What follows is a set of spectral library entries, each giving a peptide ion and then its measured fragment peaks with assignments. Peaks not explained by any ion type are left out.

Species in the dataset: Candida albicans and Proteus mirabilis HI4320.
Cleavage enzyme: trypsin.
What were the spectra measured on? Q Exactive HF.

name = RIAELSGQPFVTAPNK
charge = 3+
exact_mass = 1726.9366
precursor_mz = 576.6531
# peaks
(873.484 189)(y8) (855.467 450)(b8) (827.472 459)(a8) (777.423 68)(y15-H2O(2+))
(776.430 169)(y7) (727.408 300)(b7) (699.413 99)(a7) (670.386 284)(b6)
(652.375 107)(b6-H2O) (642.389 148)(a6) (629.357 279)(y6) (583.355 388)(b5)
(555.359 123)(a5) (530.290 266)(y5) (516.281 78)(int(PFVTA)) (470.271 728)(b4)
(453.246 81)(b4-NH3) (445.245 47)(int(PFVT)) (442.275 91)(a4) (429.244 214)(y4)
(358.208 1000)(y3) (344.196 122)(int(PFV)) (341.228 94)(b3) (341.183 116)(y3-NH3)
(340.198 93)(y3-H2O) (261.154 165)(y2) (245.128 387)(int(PF)) (244.129 115)(y2-NH3)
(217.133 520)(int(PF-CO)) (212.102 274)(int(PN)) (201.123 85)(int(LS)) (201.087 67)(int(AE))
(186.087 96)(int(GQ)) (183.113 65)(int(LS-H2O)) (173.091 79)(int(TA)) (169.097 46)(int(AP))
(155.081 68)(int(TA-H2O)) (147.112 120)(y1) (145.060 168)(int(SG)) (130.086 85)(y1-NH3)
(129.102 263)(y1-H2O) (120.081 291)(immonium F)
Confidence in the match: 0.99